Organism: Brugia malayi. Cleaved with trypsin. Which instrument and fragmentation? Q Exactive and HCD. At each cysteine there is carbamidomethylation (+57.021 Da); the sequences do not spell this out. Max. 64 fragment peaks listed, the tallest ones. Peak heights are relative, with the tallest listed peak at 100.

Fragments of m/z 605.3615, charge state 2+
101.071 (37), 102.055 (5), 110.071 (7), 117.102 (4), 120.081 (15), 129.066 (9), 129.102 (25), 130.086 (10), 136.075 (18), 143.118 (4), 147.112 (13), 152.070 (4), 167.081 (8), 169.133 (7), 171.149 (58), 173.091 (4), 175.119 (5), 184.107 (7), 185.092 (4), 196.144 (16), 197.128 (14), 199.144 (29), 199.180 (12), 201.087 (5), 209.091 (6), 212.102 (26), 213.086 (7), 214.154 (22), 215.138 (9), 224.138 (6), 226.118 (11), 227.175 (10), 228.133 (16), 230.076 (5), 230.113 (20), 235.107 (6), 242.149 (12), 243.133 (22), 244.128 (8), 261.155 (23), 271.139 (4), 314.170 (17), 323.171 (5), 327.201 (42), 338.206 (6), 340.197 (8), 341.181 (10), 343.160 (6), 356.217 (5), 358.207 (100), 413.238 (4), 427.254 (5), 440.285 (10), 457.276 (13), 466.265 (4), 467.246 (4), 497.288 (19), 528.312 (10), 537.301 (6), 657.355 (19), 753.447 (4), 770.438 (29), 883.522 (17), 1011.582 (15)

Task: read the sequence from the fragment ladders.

Precursor at m/z 605.3615 and 2+, hence neutral mass 1208.708 Da.

y-ion ladder, read starting at the C-terminus, from H2O plus a proton (19.018):
y1 147.112: +128.094 = K
y2 261.155: +114.043 = N
y3 358.207: +97.052 = P
y4 457.276: +99.069 = V
y5 528.312: +71.036 = A
y6 657.355: +129.043 = E
y7 770.438: +113.083 = L/I
y8 883.522: +113.084 = L/I
y9 1011.582: +128.060 = Q
The gap from the last y ion to the whole peptide (MH+) is 198.13, which corresponds to possibly V + V

Start at 1.007 (a proton) and follow the b series from the N-terminus:
b2 199.144: +198.137 = possibly V + V
b3 327.201: +128.057 = Q
b4 440.285: +113.084 = L/I
b? 753.447: +313.162 = a gap, not read here

Together the steps give <gap 198.137>QLLEAVPNK, with each open stretch written as its mass. Each L may be isoleucine.

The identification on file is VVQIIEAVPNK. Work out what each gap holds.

VV weighs 198.137, for the gap of 198.137.
The whole peptide comes to 1208.713 Da, against 1208.708 measured.

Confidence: confident, 99%
Explained peaks: 101.071: imm Q; 102.055: imm E; 129.102: y1-H2O; 130.086: y1-NH3; 147.112: y1; 169.133: internal-VP-CO; 171.149: a2; 173.091: internal-EA-CO; 184.107: internal-PN-CO; 197.128: internal-VP; 199.144: b2; 199.180: internal-II-CO; 201.087: internal-EA; 212.102: internal-PN; 214.154: internal-QI-CO; 215.138: internal-IE-CO; 227.175: internal-II; 228.133: internal-VQ; 242.149: internal-QI; 243.133: internal-IE; 244.128: y2-NH3; 261.155: y2; 314.170: internal-IEA; 327.201: b3; 338.206: internal-IIE-H2O; 340.197: y3-H2O; 341.181: y3-NH3; 356.217: internal-IIE; 358.207: y3; 413.238: internal-IEAV; 427.254: internal-IIEA; 440.285: b4; 457.276: y4; 497.288: y9-H2O 2+; 528.312: y5; 657.355: y6; 753.447: b7; 770.438: y7; 883.522: y8; 1011.582: y9